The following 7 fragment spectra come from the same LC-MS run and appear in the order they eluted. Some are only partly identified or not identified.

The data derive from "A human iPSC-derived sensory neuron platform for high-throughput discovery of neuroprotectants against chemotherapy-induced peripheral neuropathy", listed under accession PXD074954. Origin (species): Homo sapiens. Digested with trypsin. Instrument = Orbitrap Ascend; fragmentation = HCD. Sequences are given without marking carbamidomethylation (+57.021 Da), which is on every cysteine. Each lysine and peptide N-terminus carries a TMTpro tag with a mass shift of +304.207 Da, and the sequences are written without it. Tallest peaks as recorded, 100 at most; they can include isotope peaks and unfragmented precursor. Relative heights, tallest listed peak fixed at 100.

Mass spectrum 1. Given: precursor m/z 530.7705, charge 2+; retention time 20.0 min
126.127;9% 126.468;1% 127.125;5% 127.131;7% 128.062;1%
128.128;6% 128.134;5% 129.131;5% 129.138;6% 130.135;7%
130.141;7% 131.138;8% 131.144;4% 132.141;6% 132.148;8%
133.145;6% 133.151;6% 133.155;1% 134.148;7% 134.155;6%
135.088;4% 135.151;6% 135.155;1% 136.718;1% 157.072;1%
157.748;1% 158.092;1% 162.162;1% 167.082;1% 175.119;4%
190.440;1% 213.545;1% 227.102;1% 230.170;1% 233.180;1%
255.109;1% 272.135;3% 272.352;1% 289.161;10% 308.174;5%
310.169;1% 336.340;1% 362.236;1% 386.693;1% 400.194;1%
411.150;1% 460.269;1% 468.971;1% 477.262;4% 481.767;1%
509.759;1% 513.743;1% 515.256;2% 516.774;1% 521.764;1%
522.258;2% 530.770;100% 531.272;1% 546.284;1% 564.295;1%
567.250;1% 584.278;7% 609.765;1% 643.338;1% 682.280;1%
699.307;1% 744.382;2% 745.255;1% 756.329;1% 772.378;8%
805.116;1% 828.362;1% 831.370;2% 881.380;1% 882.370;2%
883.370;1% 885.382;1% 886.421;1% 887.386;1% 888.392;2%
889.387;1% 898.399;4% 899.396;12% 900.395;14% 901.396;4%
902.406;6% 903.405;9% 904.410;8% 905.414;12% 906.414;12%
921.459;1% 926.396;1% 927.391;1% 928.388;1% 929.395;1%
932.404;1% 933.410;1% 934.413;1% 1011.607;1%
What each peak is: 126.127 [reporter], 127.125 [reporter], 127.131 [reporter], 128.128 [reporter], 128.134 [reporter], 129.131 [reporter], 129.138 [reporter], 130.135 [reporter], 130.141 [reporter], 131.138 [reporter], 131.144 [reporter], 132.141 [reporter], 132.148 [reporter], 133.145 [reporter], 133.151 [reporter], 133.155 [reporter], 134.148 [reporter], 134.155 [reporter], 135.151 [reporter], 135.155 [reporter], 158.092 [y1-NH3], 175.119 [y1], 272.135 [y2-NH3], 289.161 [y2], 362.236 [b1], 400.194 [y3-H2O], 411.150 [internal-DS[Dehydrated]PE], 477.262 [b2], 515.256 [y4], 521.764 [parent-H2O++], 522.258 [parent-NH3++], 530.770 [parent++], 531.272 [parent++ isotope], 546.284 [b3], 567.250 [y5-NH3], 584.278 [y5], 643.338 [b4], 682.280 [y6-NH3], 699.307 [y6], 744.382 [a5], 772.378 [b5], 886.421 [b6]
Candidate peptides:
* GDS[Dehydrated]PENR, probability 85%
Explained intensity: 69% | Neutral mass: 1059.526 Da

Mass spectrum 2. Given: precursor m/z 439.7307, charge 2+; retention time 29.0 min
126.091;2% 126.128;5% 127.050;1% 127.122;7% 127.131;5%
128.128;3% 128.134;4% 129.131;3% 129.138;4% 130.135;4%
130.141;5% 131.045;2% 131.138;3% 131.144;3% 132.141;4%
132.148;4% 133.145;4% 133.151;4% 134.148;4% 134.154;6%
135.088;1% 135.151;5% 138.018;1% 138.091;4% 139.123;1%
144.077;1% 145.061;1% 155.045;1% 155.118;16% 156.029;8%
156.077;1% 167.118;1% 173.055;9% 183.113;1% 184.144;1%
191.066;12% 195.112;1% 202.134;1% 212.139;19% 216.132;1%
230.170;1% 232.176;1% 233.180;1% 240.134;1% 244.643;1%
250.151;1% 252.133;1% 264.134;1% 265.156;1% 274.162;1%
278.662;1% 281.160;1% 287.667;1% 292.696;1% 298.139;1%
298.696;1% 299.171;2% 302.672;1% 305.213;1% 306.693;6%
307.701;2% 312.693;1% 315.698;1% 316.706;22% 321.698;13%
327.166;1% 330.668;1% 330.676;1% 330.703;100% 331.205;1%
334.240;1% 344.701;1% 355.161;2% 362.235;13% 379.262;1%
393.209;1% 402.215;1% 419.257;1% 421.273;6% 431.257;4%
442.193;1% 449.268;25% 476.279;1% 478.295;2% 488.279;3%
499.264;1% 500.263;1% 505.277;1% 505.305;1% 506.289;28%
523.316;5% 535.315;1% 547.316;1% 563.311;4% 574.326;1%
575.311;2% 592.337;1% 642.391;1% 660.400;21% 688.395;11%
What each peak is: 126.128 [reporter], 127.122 [reporter], 127.131 [reporter], 128.128 [reporter], 128.134 [reporter], 129.131 [reporter], 129.138 [reporter], 130.135 [reporter], 130.141 [reporter], 131.138 [reporter], 131.144 [reporter], 132.141 [reporter], 132.148 [reporter], 133.145 [reporter], 133.151 [reporter], 134.148 [reporter], 134.154 [reporter], 135.151 [reporter], 173.055 [y2-H2O], 191.066 [y2], 240.134 [internal-GS[Dehydrated]L], 298.139 [internal-S[Dehydrated]LD], 305.213 [whole tag], 327.166 [internal-SGS[Dehydrated]L], 334.240 [a1], 355.161 [y4-H2O], 362.235 [b1], 421.273 [a2], 431.257 [b2-H2O], 449.268 [b2], 478.295 [a3], 488.279 [b3-H2O], 506.289 [b3], 547.316 [a4], 575.311 [b4], 660.400 [a5], 688.395 [b5]
Candidate peptides:
* GSGS[Dehydrated]LDG, probability 85%
Explained intensity: 49% | Neutral mass: 877.447 Da

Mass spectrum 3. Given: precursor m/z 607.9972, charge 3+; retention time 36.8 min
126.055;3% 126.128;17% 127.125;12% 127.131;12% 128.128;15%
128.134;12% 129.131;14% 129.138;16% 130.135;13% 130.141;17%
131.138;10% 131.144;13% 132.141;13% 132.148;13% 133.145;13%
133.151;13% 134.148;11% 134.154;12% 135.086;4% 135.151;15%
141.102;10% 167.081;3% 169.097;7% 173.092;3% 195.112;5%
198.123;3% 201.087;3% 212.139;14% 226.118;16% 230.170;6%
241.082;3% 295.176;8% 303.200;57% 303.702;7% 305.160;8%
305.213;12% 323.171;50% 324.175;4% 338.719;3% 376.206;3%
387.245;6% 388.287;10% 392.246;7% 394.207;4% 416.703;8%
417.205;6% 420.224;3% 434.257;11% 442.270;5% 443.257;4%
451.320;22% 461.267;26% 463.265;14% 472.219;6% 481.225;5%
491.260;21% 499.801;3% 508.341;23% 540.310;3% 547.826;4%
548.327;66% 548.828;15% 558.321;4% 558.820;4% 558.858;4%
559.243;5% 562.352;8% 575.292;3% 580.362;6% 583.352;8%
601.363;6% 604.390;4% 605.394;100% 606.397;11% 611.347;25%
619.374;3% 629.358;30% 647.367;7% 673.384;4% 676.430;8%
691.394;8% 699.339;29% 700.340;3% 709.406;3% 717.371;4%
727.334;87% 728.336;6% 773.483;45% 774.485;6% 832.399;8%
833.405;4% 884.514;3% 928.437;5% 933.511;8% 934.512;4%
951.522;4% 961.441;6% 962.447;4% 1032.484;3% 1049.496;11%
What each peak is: 126.128 [reporter], 127.125 [reporter], 127.131 [reporter], 128.128 [reporter], 128.134 [reporter], 129.131 [reporter], 129.138 [reporter], 130.135 [reporter], 130.141 [reporter], 131.138 [reporter], 131.144 [reporter], 132.141 [reporter], 132.148 [reporter], 133.145 [reporter], 133.151 [reporter], 134.148 [reporter], 134.154 [reporter], 135.151 [reporter], 141.102 [internal-PA-CO], 169.097 [internal-PA], 195.112 [internal-PP], 198.123 [internal-PQ-CO], 226.118 [internal-PQ], 303.200 [y3++], 303.702 [y3++ isotope], 305.213 [whole tag], 323.171 [internal-PPQ], 324.175 [internal-PPQ isotope], 338.719 [y4++], 387.245 [y5++], 392.246 [b1], 394.207 [internal-APPQ], 420.224 [internal-PPQP], 451.320 [y1], 461.267 [b2-H3PO4], 491.260 [internal-PAPPQ], 499.801 [y7++], 508.341 [y2], 548.327 [y8++], 548.828 [y8++ isotope], 558.321 [b3-H3PO4], 559.243 [b2], 605.394 [y3], 606.397 [y3 isotope], 629.358 [b4-H3PO4], 676.430 [y4], 699.339 [a4], 700.340 [a4 isotope], 727.334 [b4], 728.336 [b4 isotope], 773.483 [y5], 774.485 [y5 isotope], 884.514 [y6-NH3], 951.522 [b7-H3PO4], 1049.496 [b7]
Candidate peptides:
* SS[Phospho]PAPPQPAPGK, probability 98%
Explained intensity: 78% | Neutral mass: 1820.970 Da | Peptide ends: one end was not made by the enzyme

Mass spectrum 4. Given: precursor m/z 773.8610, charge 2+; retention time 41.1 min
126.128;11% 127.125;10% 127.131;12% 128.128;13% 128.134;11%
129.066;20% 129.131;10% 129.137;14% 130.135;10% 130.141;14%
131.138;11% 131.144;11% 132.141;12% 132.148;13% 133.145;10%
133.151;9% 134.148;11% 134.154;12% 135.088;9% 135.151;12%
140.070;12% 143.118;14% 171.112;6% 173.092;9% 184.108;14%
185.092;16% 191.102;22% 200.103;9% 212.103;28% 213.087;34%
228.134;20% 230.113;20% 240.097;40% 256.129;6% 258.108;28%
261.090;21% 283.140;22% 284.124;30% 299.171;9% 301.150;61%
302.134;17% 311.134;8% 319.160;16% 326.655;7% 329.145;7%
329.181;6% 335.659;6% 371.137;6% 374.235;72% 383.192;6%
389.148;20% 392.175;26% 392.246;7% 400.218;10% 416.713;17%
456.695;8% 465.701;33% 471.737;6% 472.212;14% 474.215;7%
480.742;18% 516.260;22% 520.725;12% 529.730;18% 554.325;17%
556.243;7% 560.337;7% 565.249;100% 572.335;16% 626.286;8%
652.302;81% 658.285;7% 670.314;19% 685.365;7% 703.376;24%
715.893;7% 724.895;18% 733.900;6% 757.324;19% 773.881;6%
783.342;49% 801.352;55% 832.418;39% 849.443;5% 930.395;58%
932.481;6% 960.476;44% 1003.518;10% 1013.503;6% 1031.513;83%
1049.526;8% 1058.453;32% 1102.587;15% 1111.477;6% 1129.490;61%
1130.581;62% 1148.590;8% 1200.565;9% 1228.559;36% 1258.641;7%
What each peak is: 126.128 [reporter], 127.125 [reporter], 127.131 [reporter], 128.128 [reporter], 128.134 [reporter], 129.131 [reporter], 129.137 [reporter], 130.135 [reporter], 130.141 [reporter], 131.138 [reporter], 131.144 [reporter], 132.141 [reporter], 132.148 [reporter], 133.145 [reporter], 133.151 [reporter], 134.148 [reporter], 134.154 [reporter], 135.151 [reporter], 143.118 [internal-AV-CO], 171.112 [internal-AV], 173.092 [y2-H2O], 191.102 [y2], 200.103 [internal-QA], 212.103 [internal-QT-H2O], 228.134 [internal-VQ], 230.113 [internal-QT], 240.097 [internal-EQ-H2O], 258.108 [internal-EQ], 261.090 [internal-ME], 299.171 [internal-QAV], 301.150 [y3-H2O], 302.134 [y3-NH3], 311.134 [internal-EQA-H2O], 319.160 [y3], 329.145 [internal-EQA], 329.181 [internal-VQT], 371.137 [internal-MEQ-H2O], 389.148 [internal-MEQ], 400.218 [y4-H2O], 472.212 [b1], 572.335 [b3-H3PO4], 652.302 [b3-H2O], 658.285 [internal-PTMEQA], 670.314 [b3], 703.376 [b4-H3PO4], 783.342 [b4-H2O], 801.352 [b4], 832.418 [b5-H3PO4], 930.395 [b5], 960.476 [b6-H3PO4], 1031.513 [b7-H3PO4], 1058.453 [b6], 1111.477 [b7-H2O], 1129.490 [b7], 1130.581 [b8-H3PO4], 1200.565 [a8], 1228.559 [b8], 1258.641 [b9-H3PO4]
Candidate peptides:
* S[Phospho]PTMEQAVQTA, probability 99%
Explained intensity: 65% | Neutral mass: 1545.707 Da | Peptide ends: one end was not made by the enzyme

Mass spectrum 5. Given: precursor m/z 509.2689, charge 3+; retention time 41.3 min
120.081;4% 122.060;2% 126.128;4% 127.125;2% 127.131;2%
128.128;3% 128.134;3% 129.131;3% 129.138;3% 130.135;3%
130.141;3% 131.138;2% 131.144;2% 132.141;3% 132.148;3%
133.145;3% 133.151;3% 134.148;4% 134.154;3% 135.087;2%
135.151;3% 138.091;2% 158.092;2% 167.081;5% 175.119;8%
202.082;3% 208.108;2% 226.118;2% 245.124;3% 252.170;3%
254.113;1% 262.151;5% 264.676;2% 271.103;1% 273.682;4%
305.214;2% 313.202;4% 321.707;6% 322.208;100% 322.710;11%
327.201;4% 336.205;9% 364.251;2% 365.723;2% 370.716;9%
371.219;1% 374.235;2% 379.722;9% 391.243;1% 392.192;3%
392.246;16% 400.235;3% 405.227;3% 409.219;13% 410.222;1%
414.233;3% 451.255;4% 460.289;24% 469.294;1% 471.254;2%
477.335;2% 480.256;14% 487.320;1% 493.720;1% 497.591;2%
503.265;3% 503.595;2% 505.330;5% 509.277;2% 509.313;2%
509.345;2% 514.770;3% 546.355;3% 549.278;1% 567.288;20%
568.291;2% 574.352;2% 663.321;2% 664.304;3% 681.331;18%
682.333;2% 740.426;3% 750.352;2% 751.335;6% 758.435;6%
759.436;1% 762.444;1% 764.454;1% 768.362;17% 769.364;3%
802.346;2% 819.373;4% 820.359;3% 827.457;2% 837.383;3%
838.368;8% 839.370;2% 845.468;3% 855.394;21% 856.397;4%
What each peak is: 120.081 [imm(F)], 126.128 [reporter], 127.125 [reporter], 127.131 [reporter], 128.128 [reporter], 128.134 [reporter], 129.131 [reporter], 129.138 [reporter], 130.135 [reporter], 130.141 [reporter], 131.138 [reporter], 131.144 [reporter], 132.141 [reporter], 132.148 [reporter], 133.145 [reporter], 133.151 [reporter], 134.148 [reporter], 134.154 [reporter], 135.151 [reporter], 158.092 [y1-NH3], 167.081 [internal-S[Dehydrated]P], 175.119 [y1], 202.082 [internal-SN], 245.124 [y2-NH3], 254.113 [internal-S[Dehydrated]PS], 262.151 [y2], 305.214 [whole tag], 364.251 [a1], 392.192 [y3-NH3], 392.246 [b1], 409.219 [y3], 410.222 [y3 isotope], 477.335 [a2], 480.256 [y4], 487.320 [b2-H2O], 503.265 [parent-H2O+++], 503.595 [parent-H2O+++ isotope], 505.330 [b2], 546.355 [a3], 549.278 [y5-H2O], 567.288 [y5], 568.291 [y5 isotope], 574.352 [b3], 663.321 [y6-H2O], 664.304 [y6-NH3], 681.331 [y6], 682.333 [y6 isotope], 740.426 [b5-H2O], 750.352 [y7-H2O], 751.335 [y7-NH3], 758.435 [b5], 759.436 [b5 isotope], 768.362 [y7], 769.364 [y7 isotope], 827.457 [b6-H2O], 837.383 [y8-H2O], 838.368 [y8-NH3], 839.370 [y8-NH3 isotope], 845.468 [b6], 855.394 [y8], 856.397 [y8 isotope]
Candidate peptides:
* SLS[Dehydrated]PSSNSAFSR, probability 80%
* SLSPS[Dehydrated]SNSAFSR, probability 10%
Too few site-determining ions to place the modification firmly.
Neutral mass: 1524.785 Da

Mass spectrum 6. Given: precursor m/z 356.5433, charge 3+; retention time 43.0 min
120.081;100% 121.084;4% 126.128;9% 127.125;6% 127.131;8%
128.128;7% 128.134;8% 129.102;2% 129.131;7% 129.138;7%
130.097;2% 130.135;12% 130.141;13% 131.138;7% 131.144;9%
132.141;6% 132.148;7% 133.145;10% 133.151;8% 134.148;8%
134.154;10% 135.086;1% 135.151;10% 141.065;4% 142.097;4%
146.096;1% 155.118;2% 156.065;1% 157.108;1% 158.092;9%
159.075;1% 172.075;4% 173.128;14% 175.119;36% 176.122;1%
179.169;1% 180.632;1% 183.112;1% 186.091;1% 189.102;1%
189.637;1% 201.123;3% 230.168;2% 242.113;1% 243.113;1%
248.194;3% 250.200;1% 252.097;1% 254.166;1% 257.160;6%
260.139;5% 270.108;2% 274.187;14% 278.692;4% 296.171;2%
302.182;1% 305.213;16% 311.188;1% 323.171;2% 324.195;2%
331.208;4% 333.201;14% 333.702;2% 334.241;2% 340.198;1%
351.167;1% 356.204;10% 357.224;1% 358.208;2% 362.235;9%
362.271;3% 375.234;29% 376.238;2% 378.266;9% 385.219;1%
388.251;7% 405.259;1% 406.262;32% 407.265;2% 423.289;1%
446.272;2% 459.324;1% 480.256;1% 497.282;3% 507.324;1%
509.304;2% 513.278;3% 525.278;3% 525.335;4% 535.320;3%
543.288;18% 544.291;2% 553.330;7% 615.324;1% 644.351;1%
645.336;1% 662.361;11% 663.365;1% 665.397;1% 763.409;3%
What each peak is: 120.081 [imm(F)], 121.084 [imm(F) isotope], 126.128 [reporter], 127.125 [reporter], 127.131 [reporter], 128.128 [reporter], 128.134 [reporter], 129.131 [reporter], 129.138 [reporter], 130.135 [reporter], 130.141 [reporter], 131.138 [reporter], 131.144 [reporter], 132.141 [reporter], 132.148 [reporter], 133.145 [reporter], 133.151 [reporter], 134.148 [reporter], 134.154 [reporter], 135.151 [reporter], 141.065 [internal-S[Dehydrated]A], 157.108 [y1-H2O], 158.092 [y1-NH3], 173.128 [internal-TV-CO], 175.119 [y1], 176.122 [y1 isotope], 183.112 [internal-TV-H2O], 201.123 [internal-TV], 242.113 [internal-S[Dehydrated]AT], 257.160 [y2-NH3], 274.187 [y2], 305.213 [whole tag], 323.171 [y6-NH3++], 357.224 [y3-H2O], 358.208 [y3-NH3], 375.234 [y3], 376.238 [y3 isotope], 378.266 [a1], 406.262 [b1], 407.265 [b1 isotope], 446.272 [y4], 497.282 [y5-H2O], 525.335 [a2], 535.320 [b2-H2O], 553.330 [b2], 644.351 [y6-H2O], 645.336 [y6-NH3], 662.361 [y6], 663.365 [y6 isotope]
Candidate peptides:
* TFS[Dehydrated]ATVR, probability 90%
Explained intensity: 77% | Neutral mass: 1066.608 Da

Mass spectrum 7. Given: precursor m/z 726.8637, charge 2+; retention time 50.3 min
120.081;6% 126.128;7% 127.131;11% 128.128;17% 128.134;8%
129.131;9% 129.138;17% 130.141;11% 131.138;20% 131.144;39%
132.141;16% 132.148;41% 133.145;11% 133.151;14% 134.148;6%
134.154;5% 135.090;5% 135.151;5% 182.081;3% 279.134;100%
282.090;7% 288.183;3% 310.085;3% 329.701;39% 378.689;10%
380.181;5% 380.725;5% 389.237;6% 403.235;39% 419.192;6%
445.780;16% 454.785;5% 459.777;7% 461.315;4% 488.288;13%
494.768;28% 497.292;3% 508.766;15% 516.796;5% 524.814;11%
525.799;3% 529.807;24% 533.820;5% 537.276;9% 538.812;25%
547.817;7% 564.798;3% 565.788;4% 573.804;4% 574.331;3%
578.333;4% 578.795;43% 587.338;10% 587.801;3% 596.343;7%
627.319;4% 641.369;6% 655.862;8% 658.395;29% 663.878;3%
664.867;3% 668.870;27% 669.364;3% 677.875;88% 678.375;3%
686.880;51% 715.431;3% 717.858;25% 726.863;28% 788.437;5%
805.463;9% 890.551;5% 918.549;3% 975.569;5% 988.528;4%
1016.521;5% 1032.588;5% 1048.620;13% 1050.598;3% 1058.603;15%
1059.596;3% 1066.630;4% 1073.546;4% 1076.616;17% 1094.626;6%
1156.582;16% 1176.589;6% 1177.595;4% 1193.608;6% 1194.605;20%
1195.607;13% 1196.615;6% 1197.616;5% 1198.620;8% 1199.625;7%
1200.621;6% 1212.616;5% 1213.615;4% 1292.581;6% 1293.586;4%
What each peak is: 120.081 [imm(F)], 126.128 [reporter], 127.131 [reporter], 128.128 [reporter], 128.134 [reporter], 129.131 [reporter], 129.138 [reporter], 130.141 [reporter], 131.138 [reporter], 131.144 [reporter], 132.141 [reporter], 132.148 [reporter], 133.145 [reporter], 133.151 [reporter], 134.148 [reporter], 134.154 [reporter], 135.151 [reporter], 182.081 [y1], 279.134 [y2], 380.181 [y3], 403.235 [b4-H3PO4++], 419.192 [y4-H2O], 459.777 [b5-H3PO4++], 461.315 [b1], 488.288 [b6-H3PO4++], 508.766 [b5++], 537.276 [b6++], 538.812 [b7-H3PO4++], 578.795 [b7-H2O++], 587.338 [b8-H3PO4++], 587.801 [b7++], 627.319 [b8-H2O++], 658.395 [b3-H3PO4], 677.875 [parent-H3PO4++], 678.375 [parent-H3PO4++ isotope], 717.858 [parent-H2O++], 726.863 [parent++], 805.463 [b4-H3PO4], 918.549 [b5-H3PO4], 975.569 [b6-H3PO4], 988.528 [a5], 1016.521 [b5], 1073.546 [b6], 1076.616 [b7-H3PO4], 1156.582 [b7-H2O]
Candidate peptides:
* RNT[Phospho]FIGTPY, probability 99%
Explained intensity: 62% | Neutral mass: 1451.713 Da | Peptide ends: one end was not made by the enzyme